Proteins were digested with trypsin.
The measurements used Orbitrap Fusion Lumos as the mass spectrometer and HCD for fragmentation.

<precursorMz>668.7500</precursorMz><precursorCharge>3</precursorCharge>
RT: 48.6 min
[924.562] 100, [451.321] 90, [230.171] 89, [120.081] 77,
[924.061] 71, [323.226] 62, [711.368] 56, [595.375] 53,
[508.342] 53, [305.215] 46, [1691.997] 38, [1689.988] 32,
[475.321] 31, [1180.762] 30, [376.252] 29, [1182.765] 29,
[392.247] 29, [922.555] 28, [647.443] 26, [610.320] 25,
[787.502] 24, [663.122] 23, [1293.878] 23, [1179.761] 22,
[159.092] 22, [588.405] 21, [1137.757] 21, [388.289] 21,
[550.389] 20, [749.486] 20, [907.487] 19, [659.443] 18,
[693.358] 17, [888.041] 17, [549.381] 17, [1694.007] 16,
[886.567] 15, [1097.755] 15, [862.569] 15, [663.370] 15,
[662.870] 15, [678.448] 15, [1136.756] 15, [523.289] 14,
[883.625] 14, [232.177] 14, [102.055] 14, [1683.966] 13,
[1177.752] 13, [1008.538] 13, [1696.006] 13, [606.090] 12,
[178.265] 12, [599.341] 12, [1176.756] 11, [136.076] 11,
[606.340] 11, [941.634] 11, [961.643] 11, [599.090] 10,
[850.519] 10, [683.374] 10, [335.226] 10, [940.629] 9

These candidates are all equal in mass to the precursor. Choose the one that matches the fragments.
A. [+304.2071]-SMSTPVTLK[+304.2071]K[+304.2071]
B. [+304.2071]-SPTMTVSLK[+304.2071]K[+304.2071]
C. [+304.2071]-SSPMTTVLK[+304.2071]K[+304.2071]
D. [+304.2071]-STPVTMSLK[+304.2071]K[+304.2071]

A, [+304.2071]-SMSTPVTLK[+304.2071]K[+304.2071].

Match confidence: 0.99
Peak labels:
305.215,cleaved tag
392.247,b(1)
451.321,y(1)
523.289,b(2)
549.381,y(4) 2+
610.320,b(3)
647.443,y(6) 2+
683.374,a(4)
693.358,b(4)-H2O
711.368,b(4)
883.625,y(2)
907.487,b(6)
1008.538,b(7)
1097.755,y(4)
1293.878,y(6)
Probably mixed in: [+304.2071]-AVLAQVK[+304.2071]/2 at m/z 668.95, with b(2) 475.321, y(2) 550.389, b(3) 588.405, b(4) 659.443, y(3) 678.448, y(4) 749.486, b(5) 787.502, y(5) 862.569, b(6) 886.567, y(6) 961.643